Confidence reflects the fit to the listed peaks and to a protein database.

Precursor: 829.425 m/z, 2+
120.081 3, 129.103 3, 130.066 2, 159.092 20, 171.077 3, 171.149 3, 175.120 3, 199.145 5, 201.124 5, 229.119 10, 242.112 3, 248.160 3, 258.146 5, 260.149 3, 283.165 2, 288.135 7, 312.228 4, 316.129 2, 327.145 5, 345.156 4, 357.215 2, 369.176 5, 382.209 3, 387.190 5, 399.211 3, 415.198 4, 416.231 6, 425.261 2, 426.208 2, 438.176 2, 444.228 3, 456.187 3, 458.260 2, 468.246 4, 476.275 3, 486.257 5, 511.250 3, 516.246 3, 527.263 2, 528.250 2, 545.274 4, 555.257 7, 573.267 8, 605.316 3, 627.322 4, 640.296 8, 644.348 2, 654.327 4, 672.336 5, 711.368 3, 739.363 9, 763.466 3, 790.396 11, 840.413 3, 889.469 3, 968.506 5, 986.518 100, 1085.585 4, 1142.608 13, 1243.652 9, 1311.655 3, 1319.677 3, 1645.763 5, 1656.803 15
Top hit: VEWTGVPVGQEEVTK
Reliability: firm
PTMs: none
Calculated monoisotopic mass: 1656.8359 Da
Intensity explained: 69%
From protein: Activator of Hsp90 ATPase AHSA1-like N-terminal domain-containing protein (SMACR_00671, A0A8S8ZWQ8)
Position in protein: 292-306
Organism: Sordaria macrospora
Order not fixed by the main ion series: V1-E2, G9-Q10, E12-V13, T14-K15
Explained peaks:
120.081 3 = ?, 129.103 3 = y1-H2O, 130.066 2 = ?, 159.092 20 = imm(W), 171.077 3 = ?, 171.149 3 = ?, 175.120 3 = ?, 199.145 5 = ?, 201.124 5 = a2, 229.119 10 = b2, 242.112 3 = ?, 248.160 3 = y2, 258.146 5 = int(TGV), 260.149 3 = ?, 283.165 2 = ?, 288.135 7 = int(WT), 312.228 4 = ?, 316.129 2 = int(EW), 327.145 5 = int(WTG-H2O), 345.156 4 = int(WTG), 357.215 2 = ?, 369.176 5 = ?, 382.209 3 = int(PVGQ), 387.190 5 = y7-NH3++, 399.211 3 = ?, 415.198 4 = b3, 416.231 6 = ?, 425.261 2 = ?, 426.208 2 = ?, 438.176 2 = ?, 444.228 3 = int(WTGV), 456.187 3 = ?, 458.260 2 = y4-H2O, 468.246 4 = ?, 476.275 3 = y4, 486.257 5 = ?, 511.250 3 = int(PVGQE), 516.246 3 = b4, 527.263 2 = ?, 528.250 2 = ?, 545.274 4 = a5, 555.257 7 = b5-H2O, 573.267 8 = b5, 605.316 3 = y5, 627.322 4 = ?, 640.296 8 = int(PVGQEE), 644.348 2 = ?, 654.327 4 = b6-H2O, 672.336 5 = b6, 711.368 3 = ?, 739.363 9 = ?, 763.466 3 = ?, 790.396 11 = y7, 840.413 3 = ?, 889.469 3 = y8, 968.506 5 = y9-H2O, 986.518 100 = y9, 1085.585 4 = y10, 1142.608 13 = y11, 1243.652 9 = y12, 1311.655 3 = ?, 1319.677 3 = ?, 1645.763 5 = ?, 1656.803 15 = ?

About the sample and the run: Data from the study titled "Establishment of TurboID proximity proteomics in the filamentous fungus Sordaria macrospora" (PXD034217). The sample was obtained from Sordaria macrospora. Conditions of this sample: material: mycelium; medium: Sordaria Westergaard's medium with 50 nM biotin and 40 mg/L arginine; time: 4 days growth; treatment: biotin boost 10 µM, 30 min; extract: biotin affinity purification (Strep-Tactin). The protease used was trypsin. MS used: Q Exactive HF. Processing: isotope clusters collapsed and converted to charge 1; other peaks left as measured.